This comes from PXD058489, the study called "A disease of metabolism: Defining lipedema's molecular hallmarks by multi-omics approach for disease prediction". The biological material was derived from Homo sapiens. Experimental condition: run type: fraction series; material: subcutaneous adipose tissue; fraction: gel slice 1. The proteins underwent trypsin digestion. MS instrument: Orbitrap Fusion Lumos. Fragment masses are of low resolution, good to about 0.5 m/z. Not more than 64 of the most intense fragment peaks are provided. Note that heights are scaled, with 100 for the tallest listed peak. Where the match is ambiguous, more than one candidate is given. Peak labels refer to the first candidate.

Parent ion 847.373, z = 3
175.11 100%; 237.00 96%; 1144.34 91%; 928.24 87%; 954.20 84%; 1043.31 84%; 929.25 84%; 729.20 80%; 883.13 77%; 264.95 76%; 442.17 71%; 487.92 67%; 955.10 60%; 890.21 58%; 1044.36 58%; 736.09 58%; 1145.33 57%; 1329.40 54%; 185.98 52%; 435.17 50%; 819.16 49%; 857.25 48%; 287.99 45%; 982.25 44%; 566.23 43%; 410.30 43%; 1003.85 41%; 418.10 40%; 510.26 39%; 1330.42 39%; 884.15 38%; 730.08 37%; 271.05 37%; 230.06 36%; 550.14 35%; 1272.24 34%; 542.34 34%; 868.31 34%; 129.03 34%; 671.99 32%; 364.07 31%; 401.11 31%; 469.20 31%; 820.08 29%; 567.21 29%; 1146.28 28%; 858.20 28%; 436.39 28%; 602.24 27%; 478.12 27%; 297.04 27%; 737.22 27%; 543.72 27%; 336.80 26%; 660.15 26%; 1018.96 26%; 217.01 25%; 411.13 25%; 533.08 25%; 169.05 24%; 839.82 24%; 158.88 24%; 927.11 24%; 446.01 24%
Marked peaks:
* 175.11 = y1
* 287.99 = y2
* 435.17 = y3
* 566.23 = y4
* 729.20 = y5
* 857.25 = y6
* 928.24 = y7
* 1043.31 = y8
* 1144.34 = y9
* 1329.40 = y11
* 550.14 = b4
* 736.09 = b6
* 883.13 = b7
* 442.17 = b7²⁺
* 982.25 = b8
* 542.34 = b9²⁺
* 533.08 = b4-NH3 or b9-H2O²⁺
* 730.08 = y5+i
* 737.22 = b6+i
* 858.20 = y6+i
* 884.15 = b7+i
* 1044.36 = y8+i
* 1145.33 = y9+i
* 1330.42 = y11+i
Candidate sequences:
* M(+15.99)RDMGEM(+15.99)VTQGQTDAQYMFLR (prob. 75%)
* MRDM(+15.99)GEM(+15.99)VTQGQTDAQYMFLR (prob. 20%)
Same sequence; the site is what is uncertain.
Species: Homo sapiens